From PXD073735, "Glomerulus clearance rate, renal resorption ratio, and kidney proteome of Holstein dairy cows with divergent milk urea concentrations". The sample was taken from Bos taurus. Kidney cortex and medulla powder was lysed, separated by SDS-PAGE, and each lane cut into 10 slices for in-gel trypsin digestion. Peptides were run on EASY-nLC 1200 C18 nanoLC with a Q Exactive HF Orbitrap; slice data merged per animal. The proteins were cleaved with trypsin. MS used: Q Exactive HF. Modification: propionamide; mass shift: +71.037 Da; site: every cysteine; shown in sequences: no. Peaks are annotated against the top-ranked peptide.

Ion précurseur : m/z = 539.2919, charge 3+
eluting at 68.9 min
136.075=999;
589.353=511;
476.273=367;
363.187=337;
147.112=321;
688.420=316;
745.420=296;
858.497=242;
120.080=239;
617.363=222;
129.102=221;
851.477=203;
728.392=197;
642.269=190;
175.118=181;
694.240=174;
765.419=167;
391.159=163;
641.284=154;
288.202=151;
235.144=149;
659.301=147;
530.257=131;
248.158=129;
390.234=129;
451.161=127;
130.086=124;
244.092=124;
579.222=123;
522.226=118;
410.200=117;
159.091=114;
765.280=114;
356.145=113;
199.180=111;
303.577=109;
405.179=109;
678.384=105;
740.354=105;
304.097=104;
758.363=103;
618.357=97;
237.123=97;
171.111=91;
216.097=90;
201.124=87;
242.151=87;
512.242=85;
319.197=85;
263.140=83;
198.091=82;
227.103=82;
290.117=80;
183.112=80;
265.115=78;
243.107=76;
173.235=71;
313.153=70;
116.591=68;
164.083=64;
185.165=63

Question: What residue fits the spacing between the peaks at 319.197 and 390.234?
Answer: The gap is 71.037, which matches alanine (A), residue mass 71.037.

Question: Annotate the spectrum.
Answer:
129.102  y1-H2O
130.086  y1-NH3
147.112  y1
198.091  b2-H2O
216.097  b2
248.158  y2
319.197  y3
390.234  y4
512.242  b5-H2O
530.257  b5
617.363  y6
641.284  b6-H2O
642.269  b6-NH3
659.301  b6
728.392  y7-NH3
740.354  b7-H2O
745.420  y7
758.363  b7
858.497  y8

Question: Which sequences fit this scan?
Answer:
- QSSLNEVIQNLAATK (prob. 99%)

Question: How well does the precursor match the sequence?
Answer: Theoretical m/z 539.2932; mass error -2.4 ppm.